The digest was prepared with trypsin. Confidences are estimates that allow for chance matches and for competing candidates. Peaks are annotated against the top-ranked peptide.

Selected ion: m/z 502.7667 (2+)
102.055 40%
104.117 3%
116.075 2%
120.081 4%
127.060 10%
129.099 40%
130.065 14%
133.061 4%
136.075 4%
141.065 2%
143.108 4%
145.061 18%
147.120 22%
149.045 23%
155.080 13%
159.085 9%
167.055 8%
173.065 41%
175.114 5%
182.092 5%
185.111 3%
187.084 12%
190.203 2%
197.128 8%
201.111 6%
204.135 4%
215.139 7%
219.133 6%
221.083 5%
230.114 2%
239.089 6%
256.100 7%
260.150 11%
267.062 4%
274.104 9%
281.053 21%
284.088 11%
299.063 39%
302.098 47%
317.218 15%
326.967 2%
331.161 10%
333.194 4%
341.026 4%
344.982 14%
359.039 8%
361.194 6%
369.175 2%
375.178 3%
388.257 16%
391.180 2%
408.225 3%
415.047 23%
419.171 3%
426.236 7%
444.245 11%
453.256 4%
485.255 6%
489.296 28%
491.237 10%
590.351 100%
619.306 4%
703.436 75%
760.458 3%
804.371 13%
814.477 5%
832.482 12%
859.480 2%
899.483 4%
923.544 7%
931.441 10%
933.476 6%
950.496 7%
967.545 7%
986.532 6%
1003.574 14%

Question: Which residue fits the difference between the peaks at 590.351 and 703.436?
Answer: Here the gap is 113.085, a match for leucine or isoleucine (L/I) with its residue mass of 113.084.

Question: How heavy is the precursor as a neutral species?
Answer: In daltons, 1003.519, from (m/z − 1.00728) × 2.

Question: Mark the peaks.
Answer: 317.218 -> y3, 388.257 -> y4, 590.351 -> y6, 703.436 -> y7, 832.482 -> y8, 302.098 -> b3, 814.477 -> y8-H2O, 408.225 -> y8-NH3++, 284.088 -> b3-H2O, 145.061 -> a2, 274.104 -> a3, 230.114 -> int(TAG), 331.161 -> int(TTAG), 102.055 -> immonium E

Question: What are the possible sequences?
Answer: DGEITTAGIK, 0.99

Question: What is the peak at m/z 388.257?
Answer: That's y4 at m/z 388.257, in other words the last 4 residues (AGIK), charge 1+.

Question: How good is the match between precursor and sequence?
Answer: The theoretical m/z is 502.7666, which gives an error of +0.3 ppm.

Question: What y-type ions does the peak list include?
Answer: y3, y4, y6, y7 and y8.

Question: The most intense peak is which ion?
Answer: m/z 590.351 = y6; the last 6 residues (TTAGIK), charge 1+.